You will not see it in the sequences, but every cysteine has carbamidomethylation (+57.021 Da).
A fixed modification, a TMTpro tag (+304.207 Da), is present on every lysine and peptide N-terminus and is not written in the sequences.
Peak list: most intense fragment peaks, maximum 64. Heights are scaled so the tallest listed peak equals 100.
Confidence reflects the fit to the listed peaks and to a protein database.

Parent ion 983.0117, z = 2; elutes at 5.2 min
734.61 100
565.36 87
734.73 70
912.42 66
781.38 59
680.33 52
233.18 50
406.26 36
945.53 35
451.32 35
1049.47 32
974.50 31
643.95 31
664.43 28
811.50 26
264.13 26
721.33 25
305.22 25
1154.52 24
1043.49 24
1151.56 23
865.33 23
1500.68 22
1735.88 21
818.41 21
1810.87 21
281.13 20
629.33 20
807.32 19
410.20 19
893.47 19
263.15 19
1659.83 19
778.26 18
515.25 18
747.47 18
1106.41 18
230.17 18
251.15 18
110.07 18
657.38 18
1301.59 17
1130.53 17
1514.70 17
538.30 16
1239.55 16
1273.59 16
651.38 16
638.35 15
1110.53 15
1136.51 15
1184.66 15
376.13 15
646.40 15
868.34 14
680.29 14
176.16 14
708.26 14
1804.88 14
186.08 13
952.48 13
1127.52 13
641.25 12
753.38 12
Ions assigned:
m/z 451.32: y1
m/z 565.36: y2
m/z 664.43: y3
m/z 811.50: y4
m/z 1184.66: y7
m/z 406.26: b1
m/z 680.33: b3
m/z 781.38: b4
m/z 912.42: b5
m/z 1154.52: b7
m/z 1301.59: b8
m/z 1514.70: b10
m/z 1136.51: b7-18
m/z 538.30: a2
m/z 1273.59: a8
m/z 974.50: precursor-17^2
m/z 376.13: CNT internal
Possible peptides:
1. TCNTMNQFVNK, 99%
PTMs: only the fixed ones
Molecular formula: C71[13C]14H139N19[15N]4O25S2
Calculated monoisotopic mass: 1964.0105 Da
Precursor error: -0.8 ppm
Intensity explained: 34%
Source protein: COP9 signalosome complex subunit 6 (COPS6, Q7L5N1)
Taxon: Homo sapiens
Precursor neutral mass: 1964.009 Da
Residues the ladder does not order: C2-N3, N6-Q7

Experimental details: Sample: Homo sapiens. The sample: run type: fraction series; material: spinal cord tissue; extract: high-pH reversed-phase peptide fraction; fraction: 05. Peptides were produced with trypsin as the protease. Data were collected with HCD fragmentation on Orbitrap Astral.